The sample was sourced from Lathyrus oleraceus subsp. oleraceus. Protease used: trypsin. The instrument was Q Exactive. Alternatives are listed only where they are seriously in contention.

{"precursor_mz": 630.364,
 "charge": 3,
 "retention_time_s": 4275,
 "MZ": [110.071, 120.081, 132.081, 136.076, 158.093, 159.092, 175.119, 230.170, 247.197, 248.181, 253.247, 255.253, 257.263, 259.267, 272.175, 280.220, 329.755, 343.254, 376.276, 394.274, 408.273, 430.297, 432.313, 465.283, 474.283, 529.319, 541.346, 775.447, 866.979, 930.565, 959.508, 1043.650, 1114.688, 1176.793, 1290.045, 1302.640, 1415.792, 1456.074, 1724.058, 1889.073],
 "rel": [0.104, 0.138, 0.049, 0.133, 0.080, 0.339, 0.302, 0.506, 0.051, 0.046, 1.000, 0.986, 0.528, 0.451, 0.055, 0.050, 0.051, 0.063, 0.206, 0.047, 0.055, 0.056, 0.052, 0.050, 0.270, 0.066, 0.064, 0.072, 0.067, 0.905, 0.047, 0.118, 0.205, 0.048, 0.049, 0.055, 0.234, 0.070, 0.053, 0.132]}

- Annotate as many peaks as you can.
  * 158.093 = y1-NH3
* 159.092 = Imm-W
* 175.119 = y1
* 230.170 = whole tag
* 408.273 = b3^2
* 474.283 = y3
* 930.565 = b4
* 959.508 = y7
* 1043.650 = b5
* 1114.688 = b6
* 1302.640 = y10
* 1415.792 = b8
* 1889.073 = p

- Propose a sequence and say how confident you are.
  (+229.16)-K(+229.16)VEDLAWDWLR (99%)

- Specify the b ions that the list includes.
  b3, b4, b5, b6 and b8.

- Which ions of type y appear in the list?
  y1, y3, y7 and y10.

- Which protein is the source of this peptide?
  DUF7865 domain-containing protein (KIW84_015443, A0A9D5H0N0, Pisum sativum), residues 110 to 120.

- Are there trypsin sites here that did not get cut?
  The enzyme failed to cut after K1, giving a count of 1.